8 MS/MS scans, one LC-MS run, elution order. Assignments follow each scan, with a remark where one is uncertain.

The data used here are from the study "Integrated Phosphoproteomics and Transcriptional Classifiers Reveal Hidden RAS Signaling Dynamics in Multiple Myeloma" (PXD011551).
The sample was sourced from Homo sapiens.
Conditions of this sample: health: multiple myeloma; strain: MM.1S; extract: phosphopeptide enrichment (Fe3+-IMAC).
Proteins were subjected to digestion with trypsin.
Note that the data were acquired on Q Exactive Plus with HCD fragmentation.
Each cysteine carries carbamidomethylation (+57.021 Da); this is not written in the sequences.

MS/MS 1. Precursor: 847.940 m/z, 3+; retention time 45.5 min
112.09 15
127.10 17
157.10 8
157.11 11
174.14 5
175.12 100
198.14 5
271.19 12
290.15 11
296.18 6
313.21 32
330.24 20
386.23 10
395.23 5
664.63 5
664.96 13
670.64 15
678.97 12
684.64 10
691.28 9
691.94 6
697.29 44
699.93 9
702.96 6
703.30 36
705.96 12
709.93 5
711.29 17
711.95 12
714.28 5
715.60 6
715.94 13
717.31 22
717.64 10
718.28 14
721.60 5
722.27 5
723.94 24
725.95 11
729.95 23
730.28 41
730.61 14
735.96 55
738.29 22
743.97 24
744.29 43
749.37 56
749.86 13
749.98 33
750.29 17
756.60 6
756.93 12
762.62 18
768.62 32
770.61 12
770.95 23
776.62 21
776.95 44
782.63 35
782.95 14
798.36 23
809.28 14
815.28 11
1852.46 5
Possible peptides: unidentified
Measured neutral mass: 2540.798 Da

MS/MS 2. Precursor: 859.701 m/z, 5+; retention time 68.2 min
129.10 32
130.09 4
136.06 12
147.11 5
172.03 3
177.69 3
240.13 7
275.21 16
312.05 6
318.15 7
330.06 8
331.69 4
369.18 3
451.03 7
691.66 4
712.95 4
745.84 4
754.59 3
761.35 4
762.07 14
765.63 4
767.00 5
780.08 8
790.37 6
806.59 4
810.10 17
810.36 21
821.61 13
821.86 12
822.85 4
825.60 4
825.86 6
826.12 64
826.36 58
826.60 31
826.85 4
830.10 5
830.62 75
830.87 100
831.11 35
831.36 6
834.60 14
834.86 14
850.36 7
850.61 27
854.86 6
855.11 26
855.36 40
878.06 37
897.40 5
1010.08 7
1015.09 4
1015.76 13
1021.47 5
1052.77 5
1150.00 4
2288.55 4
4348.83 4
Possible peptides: unassigned
Measured neutral mass: 4293.469 Da

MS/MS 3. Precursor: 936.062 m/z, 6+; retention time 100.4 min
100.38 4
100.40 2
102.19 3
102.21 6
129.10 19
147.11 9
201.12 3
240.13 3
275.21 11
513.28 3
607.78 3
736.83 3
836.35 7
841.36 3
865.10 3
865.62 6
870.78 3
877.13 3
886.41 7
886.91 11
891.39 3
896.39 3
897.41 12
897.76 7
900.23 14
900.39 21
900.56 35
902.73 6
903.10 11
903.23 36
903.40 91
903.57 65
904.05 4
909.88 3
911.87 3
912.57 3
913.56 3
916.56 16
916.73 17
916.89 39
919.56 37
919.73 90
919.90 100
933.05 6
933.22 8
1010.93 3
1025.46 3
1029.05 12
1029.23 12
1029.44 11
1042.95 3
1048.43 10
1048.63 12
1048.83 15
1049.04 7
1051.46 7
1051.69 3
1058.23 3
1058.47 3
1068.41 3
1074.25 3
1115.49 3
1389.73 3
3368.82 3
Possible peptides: no confident match
Measured neutral mass: 5610.328 Da

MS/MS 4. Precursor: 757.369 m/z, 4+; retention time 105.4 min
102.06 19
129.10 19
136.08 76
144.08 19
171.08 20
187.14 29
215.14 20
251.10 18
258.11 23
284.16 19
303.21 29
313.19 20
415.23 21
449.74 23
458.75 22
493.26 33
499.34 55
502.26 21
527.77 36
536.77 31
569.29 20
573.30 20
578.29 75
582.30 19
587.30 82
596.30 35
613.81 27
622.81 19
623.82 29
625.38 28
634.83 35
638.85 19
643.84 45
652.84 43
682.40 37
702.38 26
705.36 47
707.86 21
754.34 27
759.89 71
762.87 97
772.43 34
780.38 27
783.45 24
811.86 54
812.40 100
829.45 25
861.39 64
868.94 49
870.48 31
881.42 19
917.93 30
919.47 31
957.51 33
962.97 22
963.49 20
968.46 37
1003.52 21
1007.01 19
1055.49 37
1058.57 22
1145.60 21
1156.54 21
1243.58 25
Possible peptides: no confident match
Measured neutral mass: 3025.447 Da

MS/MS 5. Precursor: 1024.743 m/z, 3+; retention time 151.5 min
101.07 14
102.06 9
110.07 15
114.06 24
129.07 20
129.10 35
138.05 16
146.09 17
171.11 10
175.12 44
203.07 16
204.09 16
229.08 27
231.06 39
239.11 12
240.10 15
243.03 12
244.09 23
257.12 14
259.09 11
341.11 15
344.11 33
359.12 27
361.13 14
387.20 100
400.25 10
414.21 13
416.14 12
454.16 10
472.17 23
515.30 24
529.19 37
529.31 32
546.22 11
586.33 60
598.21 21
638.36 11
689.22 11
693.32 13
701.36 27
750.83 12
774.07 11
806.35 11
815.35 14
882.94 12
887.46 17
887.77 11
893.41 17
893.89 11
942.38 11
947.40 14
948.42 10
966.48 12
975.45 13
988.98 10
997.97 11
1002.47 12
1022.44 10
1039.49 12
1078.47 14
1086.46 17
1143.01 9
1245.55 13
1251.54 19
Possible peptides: unknown
Measured neutral mass: 3071.207 Da

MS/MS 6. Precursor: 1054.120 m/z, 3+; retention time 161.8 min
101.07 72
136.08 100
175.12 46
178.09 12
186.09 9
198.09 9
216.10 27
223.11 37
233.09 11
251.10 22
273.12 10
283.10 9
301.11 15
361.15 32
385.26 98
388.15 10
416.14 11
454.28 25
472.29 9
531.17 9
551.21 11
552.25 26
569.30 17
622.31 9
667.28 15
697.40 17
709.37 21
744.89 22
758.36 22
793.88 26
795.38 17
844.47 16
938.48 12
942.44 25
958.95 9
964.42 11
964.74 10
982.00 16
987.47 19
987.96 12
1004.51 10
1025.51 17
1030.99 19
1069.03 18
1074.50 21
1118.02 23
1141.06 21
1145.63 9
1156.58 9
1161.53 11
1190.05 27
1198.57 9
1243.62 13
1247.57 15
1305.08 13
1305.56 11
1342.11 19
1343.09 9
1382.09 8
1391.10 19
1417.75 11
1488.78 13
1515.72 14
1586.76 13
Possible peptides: unidentified
Measured neutral mass: 3159.338 Da

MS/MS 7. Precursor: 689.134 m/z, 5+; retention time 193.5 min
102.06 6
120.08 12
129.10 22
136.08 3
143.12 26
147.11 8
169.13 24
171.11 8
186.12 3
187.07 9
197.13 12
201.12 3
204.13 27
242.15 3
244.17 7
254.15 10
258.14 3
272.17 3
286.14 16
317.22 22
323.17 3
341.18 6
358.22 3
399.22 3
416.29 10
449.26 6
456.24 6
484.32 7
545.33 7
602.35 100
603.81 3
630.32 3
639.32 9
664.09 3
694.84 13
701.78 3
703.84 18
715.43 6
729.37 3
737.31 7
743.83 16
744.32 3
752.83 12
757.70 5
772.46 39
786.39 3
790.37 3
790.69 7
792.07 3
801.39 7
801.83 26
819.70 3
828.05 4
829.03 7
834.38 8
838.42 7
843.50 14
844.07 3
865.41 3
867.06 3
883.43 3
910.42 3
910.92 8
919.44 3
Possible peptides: none found
Measured neutral mass: 3440.634 Da

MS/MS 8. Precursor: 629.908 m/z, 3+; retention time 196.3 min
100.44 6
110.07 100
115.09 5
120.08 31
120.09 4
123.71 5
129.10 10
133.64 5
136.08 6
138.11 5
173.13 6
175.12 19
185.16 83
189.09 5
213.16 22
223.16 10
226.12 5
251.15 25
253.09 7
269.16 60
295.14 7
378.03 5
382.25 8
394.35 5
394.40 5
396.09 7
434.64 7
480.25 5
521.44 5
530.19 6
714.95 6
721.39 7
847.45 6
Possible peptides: no confident match
Measured neutral mass: 1886.702 Da